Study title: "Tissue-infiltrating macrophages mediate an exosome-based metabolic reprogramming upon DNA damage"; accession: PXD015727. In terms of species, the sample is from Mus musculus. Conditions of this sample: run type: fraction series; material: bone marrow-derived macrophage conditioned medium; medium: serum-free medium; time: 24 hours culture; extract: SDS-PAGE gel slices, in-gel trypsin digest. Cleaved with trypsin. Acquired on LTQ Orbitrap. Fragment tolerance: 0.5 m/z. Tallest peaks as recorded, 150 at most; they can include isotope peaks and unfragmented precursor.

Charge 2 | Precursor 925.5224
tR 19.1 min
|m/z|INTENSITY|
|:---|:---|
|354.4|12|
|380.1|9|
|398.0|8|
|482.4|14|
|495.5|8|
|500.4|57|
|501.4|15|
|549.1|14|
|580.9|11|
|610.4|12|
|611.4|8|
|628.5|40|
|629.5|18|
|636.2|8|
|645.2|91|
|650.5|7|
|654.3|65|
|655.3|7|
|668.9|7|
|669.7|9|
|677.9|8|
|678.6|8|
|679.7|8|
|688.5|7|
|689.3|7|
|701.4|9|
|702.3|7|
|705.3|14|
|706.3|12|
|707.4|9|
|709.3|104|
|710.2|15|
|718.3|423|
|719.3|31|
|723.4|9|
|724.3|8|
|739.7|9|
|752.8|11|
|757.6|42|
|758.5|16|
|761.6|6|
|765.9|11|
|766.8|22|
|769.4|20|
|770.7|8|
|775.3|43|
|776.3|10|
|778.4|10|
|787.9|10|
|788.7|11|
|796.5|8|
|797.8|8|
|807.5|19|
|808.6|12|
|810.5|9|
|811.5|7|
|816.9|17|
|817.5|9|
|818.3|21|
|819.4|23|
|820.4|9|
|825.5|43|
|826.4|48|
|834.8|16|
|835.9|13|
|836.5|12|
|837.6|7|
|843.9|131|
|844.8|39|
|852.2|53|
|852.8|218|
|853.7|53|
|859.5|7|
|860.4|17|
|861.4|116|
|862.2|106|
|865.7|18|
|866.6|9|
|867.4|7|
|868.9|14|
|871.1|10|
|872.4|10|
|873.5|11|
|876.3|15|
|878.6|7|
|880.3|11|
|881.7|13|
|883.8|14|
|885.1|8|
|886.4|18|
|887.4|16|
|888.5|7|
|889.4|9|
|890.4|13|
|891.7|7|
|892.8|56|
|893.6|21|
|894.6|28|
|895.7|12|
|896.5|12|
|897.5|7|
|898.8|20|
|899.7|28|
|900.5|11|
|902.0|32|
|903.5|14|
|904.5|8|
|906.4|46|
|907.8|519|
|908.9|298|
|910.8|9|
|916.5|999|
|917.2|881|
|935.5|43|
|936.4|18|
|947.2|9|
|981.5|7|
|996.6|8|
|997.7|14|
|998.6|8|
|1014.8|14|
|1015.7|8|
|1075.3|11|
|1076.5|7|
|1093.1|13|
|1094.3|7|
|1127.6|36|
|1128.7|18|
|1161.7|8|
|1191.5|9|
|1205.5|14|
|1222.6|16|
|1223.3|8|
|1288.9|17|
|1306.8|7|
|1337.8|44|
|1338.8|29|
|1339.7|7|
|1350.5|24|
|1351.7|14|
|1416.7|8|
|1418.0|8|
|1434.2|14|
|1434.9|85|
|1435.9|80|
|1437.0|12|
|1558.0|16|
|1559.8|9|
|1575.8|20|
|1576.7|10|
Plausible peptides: {"EATNPPIIQEEKPKKK": "confident, 99%"}
Modified residues: none; Formula: C82H140N22O26; Monoisotopic mass: 1849.0309 Da; Mass error: -0.4 ppm; Cleavages seen: 11 of 15; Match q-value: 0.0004; Source protein: Protein disulfide-isomerase A3 (Pdia3, P27773); Position in protein: 483-498; Protein's organism: Mus musculus; Precursor neutral mass: 1849.030 Da
Annotation: 916.5 (p-H2O^2+), 718.3 (y12^2+), 852.8 (b15^2+), 861.4 (y15^2+), 709.3 (y12-H2O^2+), 1434.9 (y12), 1435.9 (y12 isotope), 500.4 (y4), 1337.8 (y11), 775.3 (y13^2+), 825.5 (y14^2+), 757.6 (y6), 628.5 (y5), 1127.6 (y9), 1338.8 (y11 isotope), 1350.5 (b12), 819.4 (b8-NH3), 818.3 (b8-H2O), 1575.8 (b14), 1128.7 (y9 isotope), 629.5 (y5 isotope), 758.5 (y6 isotope), 501.4 (y4 isotope), 1351.7 (b12 isotope), 1576.7 (b14 isotope), 820.4 (b8-NH3 isotope)